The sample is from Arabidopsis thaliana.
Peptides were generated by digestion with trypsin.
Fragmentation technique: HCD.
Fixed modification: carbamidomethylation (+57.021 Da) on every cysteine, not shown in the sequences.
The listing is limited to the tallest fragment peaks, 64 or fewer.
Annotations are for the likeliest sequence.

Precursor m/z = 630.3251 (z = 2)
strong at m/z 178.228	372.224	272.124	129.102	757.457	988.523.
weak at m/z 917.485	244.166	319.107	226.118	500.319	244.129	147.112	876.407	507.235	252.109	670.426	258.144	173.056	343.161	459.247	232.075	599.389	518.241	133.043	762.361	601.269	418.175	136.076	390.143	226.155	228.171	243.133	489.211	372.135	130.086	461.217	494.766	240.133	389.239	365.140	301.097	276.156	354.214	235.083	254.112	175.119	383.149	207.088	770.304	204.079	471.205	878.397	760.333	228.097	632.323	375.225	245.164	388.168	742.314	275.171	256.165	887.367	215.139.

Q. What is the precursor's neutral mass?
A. In daltons, 1258.636, from (m/z − 1.00728) × 2.

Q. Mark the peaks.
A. y1 +K at 147.112, y2 +Q at 275.171, y3 +P at 372.224, y4 +K at 500.319, y5 +V at 599.389, y6 +A at 670.426, y7 +S at 757.457, y8 +C at 917.485, y8++ at 459.247, y9 +A at 988.523, y9++ at 494.766, b2 +DG at 173.056, b3 +V at 272.124, b4 +A at 343.161, b8 at 760.333, y1-H2O at 129.102, y1-NH3 at 130.086, y2-NH3 at 258.144, y3-H2O at 354.214, b3-H2O at 254.112, b8-H2O at 742.314, a3 at 244.129, AC-CO internal at 204.079, PQ internal at 226.118, KP internal at 226.155, VK internal at 228.171, AC internal at 232.075, ACS-H2O internal at 301.097, ACS internal at 319.107, ACSA internal at 390.143, VACS internal at 418.175, imm(C(cam)) at 133.043

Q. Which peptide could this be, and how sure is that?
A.
1) DGVACSAVKPQK, probability 99%